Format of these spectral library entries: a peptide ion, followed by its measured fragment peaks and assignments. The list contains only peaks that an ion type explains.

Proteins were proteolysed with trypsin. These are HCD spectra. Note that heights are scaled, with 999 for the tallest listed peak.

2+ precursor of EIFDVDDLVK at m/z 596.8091
• 129.102 / 200 [y1-H2O+]
• 130.087 / 136 [y1-NH3+]
• 147.113 / 298 [y1+]
• 215.139 / 999 [a2+]
• 225.124 / 61 [b2-H2O+]
• 228.170 / 33 [y2-H2O+]
• 243.135 / 144 [b2+]
• 246.182 / 100 [y2+]
• 330.130 / 60 [DVD internal]
• 344.147 / 85 [DDL internal]
• 359.266 / 75 [y3+]
• 372.197 / 31 [b3-H2O+]
• 443.214 / 73 [VDDL internal]
• 445.158 / 98 [DVDD internal]
• 474.294 / 121 [y4+]
• 487.218 / 57 [b4-H2O+]
• 589.322 / 192 [y5+]
• 688.390 / 336 [y6+]
• 803.420 / 452 [y7+]
• 950.484 / 506 [y8+]
Posterior probability: 0.99

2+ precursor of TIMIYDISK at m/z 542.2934
• 129.103 / 139 [y1-H2O+]
• 136.076 / 172 [imm. Y]
• 187.144 / 999 [a2+]
• 215.140 / 197 [b2+]
• 217.138 / 132 [IM-CO internal]
• 234.146 / 114 [y2+]
• 245.132 / 104 [IM internal]
• 347.232 / 92 [y3+]
• 523.222 / 164 [MIYD internal]
• 625.320 / 136 [y5+]
• 738.412 / 69 [y6+]
• 869.449 / 290 [y7+]
Posterior probability: 0.99

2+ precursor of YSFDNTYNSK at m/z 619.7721
• 129.102 / 161 [y1-H2O+]
• 130.086 / 87 [y1-NH3+]
• 136.076 / 999 [imm. Y]
• 147.113 / 137 [y1+]
• 202.083 / 23 [NS internal]
• 207.114 / 73 [SF-CO internal]
• 216.136 / 29 [y2-H2O+]
• 223.108 / 283 [a2+]
• 230.078 / 25 [DN internal]
• 233.093 / 47 [b2-H2O+]
• 234.147 / 56 [y2+]
• 235.108 / 45 [SF internal]
• 251.103 / 123 [b2+]
• 263.102 / 38 [FD internal]
• 330.181 / 43 [y3-H2O+]
• 348.189 / 130 [y3+]
• 380.162 / 24 [b3-H2O+]
• 612.300 / 61 [y5+]
• 726.343 / 148 [y6+]
• 824.351 / 44 [y7-NH3+]
• 841.372 / 188 [y7+]
• 988.440 / 183 [y8+]
• 1057.470 / 37 [y9-H2O+]
• 1058.454 / 54 [y9-NH3+]
• 1075.474 / 178 [y9+]
Posterior probability: 0.99

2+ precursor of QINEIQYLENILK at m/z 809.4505
• 214.155 / 999 [a2+]
• 224.139 / 182 [b2-H2O+]
• 225.125 / 226 [b2-NH3+]
• 242.151 / 544 [b2+]
• 260.198 / 261 [y2+]
• 339.165 / 606 [b3-NH3+]
• 357.176 / 178 [INE internal]
• 371.195 / 172 [EIQ internal]
• 467.226 / 243 [b4-H2O+]
• 468.212 / 497 [b4-NH3+]
• 485.238 / 306 [b4+]
• 487.324 / 371 [y4+]
• 598.312 / 108 [b5+]
• 616.365 / 384 [y5+]
• 729.452 / 388 [y6+]
• 800.444 / 354 [p-H2O++]
• 874.504 / 363 [y7-H2O+]
• 892.518 / 562 [y7+]
• 1003.542 / 342 [y8-NH3+]
• 1020.572 / 757 [y8+]
• 1113.548 / 158 [b9-H2O+]
• 1133.652 / 306 [y9+]
• 1376.744 / 705 [y11+]
Posterior probability: 0.99